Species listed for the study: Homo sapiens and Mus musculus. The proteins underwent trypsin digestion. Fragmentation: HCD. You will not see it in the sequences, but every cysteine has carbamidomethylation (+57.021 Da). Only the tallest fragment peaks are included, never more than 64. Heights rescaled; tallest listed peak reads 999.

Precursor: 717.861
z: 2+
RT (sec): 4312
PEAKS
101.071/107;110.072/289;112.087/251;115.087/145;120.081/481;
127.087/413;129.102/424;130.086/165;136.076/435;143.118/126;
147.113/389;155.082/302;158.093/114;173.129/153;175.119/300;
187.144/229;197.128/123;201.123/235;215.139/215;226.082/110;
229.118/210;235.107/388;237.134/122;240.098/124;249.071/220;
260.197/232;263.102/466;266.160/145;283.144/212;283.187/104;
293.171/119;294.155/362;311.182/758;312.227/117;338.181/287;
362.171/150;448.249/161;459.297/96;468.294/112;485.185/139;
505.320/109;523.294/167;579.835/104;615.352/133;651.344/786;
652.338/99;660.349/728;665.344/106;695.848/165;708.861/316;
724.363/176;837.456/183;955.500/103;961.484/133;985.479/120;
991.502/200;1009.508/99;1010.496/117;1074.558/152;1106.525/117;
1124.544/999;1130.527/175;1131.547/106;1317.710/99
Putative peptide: GPRPQTSLLTLDD with a sodium ion in place of a proton (+21.982 Da); the site is not settled
Match confidence: high
Close rivals: none found
Neutral mass: 1433.707 Da
Labelled peaks:
485.19  y4
1124.54  y10
155.08  b2
311.18  b3
837.46  b8
651.34  b12²⁺
1106.53  y10-H2O
293.17  b3-H2O
294.16  b3-NH3
127.09  a2
283.19  a3
708.86  p-H2O²⁺
101.07  imm. Q
112.09  imm. R-NH3